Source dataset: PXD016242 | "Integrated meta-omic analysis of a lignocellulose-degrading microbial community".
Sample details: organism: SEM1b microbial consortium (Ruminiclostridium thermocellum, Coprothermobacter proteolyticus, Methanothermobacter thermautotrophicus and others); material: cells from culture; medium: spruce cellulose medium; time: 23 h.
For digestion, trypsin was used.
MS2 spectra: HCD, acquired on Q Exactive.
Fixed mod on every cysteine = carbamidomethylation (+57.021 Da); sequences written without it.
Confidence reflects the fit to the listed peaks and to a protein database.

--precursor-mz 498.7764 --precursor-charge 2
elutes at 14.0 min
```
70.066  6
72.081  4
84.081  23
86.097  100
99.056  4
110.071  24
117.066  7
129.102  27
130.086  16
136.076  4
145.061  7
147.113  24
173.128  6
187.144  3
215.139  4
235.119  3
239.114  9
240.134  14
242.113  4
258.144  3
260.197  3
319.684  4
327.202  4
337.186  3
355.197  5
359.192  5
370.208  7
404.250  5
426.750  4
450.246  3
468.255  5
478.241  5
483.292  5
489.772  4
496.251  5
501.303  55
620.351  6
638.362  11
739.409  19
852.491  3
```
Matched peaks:
147.113	y1
260.197	y2
404.250	y4
501.303	y5
638.362	y6
319.684	y6^2
739.409	y7
370.208	y7^2
852.491	y8
426.750	y8^2
145.061	b2
258.144	b3
359.192	b4
496.251	b5
129.102	y1-18
130.086	y1-17
483.292	y5-18
620.351	y6-18
240.134	b3-18
478.241	b5-18
117.066	a2
468.255	a5
489.772	parent-18^2
187.144	int. IT-28
215.139	int. IT
235.119	int. HP
239.114	int. TH
242.113	int. PGS
355.197	int. PGSL
70.066	imm P
84.081	imm K-17
86.097	imm L/I
110.071	imm H
ID: GSITHPGSLK (prob. 0.99)
Mass error: -1.8 ppm
Share of listed intensity explained: 94%
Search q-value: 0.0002
Source protein: Probable 3-isopropylmalate dehydratase large subunit (leuC, O27439)
Organism: Methanothermobacter thermautotrophicus
Neutral mass: 995.538 Da